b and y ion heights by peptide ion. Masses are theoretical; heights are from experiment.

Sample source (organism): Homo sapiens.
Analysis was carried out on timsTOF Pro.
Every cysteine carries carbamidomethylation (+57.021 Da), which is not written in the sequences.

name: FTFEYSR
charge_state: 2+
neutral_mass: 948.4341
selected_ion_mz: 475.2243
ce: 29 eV
x: [249.12,262.15,396.19,425.21,554.26,701.33,802.37]
abundance: [306,339,339,408,762,999,171]
assignment: ["b2","y2","b3","y3","y4","y5","y6"]

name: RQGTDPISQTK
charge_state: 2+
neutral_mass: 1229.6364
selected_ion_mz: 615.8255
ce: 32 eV
x: [342.19,376.22,463.25,558.26,576.34,655.32,673.39,768.40,855.43,889.46,983.49,1084.54]
abundance: [566,425,724,999,541,716,774,733,391,433,674,75]
assignment: ["b3","y3","y4","b5","y5","b6","y6","b7","b8","y8","b9","b10"]

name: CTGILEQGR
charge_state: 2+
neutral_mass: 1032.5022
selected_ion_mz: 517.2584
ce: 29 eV
x: [319.11,360.20,489.24,602.33,715.41,772.43,873.48]
abundance: [912,977,825,558,811,999,739]
assignment: ["b3","y3","y4","y5","y6","y7","y8"]

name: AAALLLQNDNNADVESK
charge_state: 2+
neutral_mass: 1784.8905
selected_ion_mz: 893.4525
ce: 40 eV
x: [327.20,363.19,440.29,553.37,577.28,681.43,876.41,910.50,991.43,1105.48,1209.62,1233.53,1324.65,1346.62,1459.70]
abundance: [790,485,828,923,409,999,609,371,447,685,428,171,638,894,542]
assignment: ["b4","y3","b5","b6","y5","b7","y8","b9","y9","y10","b12","y11","b13","y12","y13"]

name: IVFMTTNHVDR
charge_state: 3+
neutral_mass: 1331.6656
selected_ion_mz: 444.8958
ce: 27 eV
x: [389.21,491.27,526.27,640.32,741.36,842.41,973.45]
abundance: [999,780,485,837,438,657,837]
assignment: ["y3","b4","y4","y5","y6","y7","y8"]

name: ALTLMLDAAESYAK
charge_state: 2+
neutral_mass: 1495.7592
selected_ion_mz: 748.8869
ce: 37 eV
x: [597.29,668.33,758.41,829.45,967.47]
abundance: [614,635,999,785,685]
assignment: ["y5","y6","b7","b8","y9"]

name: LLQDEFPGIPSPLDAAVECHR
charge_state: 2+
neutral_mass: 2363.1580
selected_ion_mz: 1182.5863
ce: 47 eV
x: [599.30,746.37,771.36,842.39,900.45,1013.53,1070.50,1167.56,1351.64]
abundance: [868,646,999,686,777,565,949,646,807]
assignment: ["b5","b6","y6","y7","b8","b9","y9","y10","y12"]

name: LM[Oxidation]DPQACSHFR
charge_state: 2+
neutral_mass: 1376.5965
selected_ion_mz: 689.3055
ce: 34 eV
x: [322.19,546.28,601.27,672.30,706.31,777.35,832.33,905.40,1002.46,1056.42,1117.48]
abundance: [913,590,464,999,614,511,771,724,503,551,574]
assignment: ["y2","y4","b5","b6","y5","y6","b7","y7","y8","b9","y9"]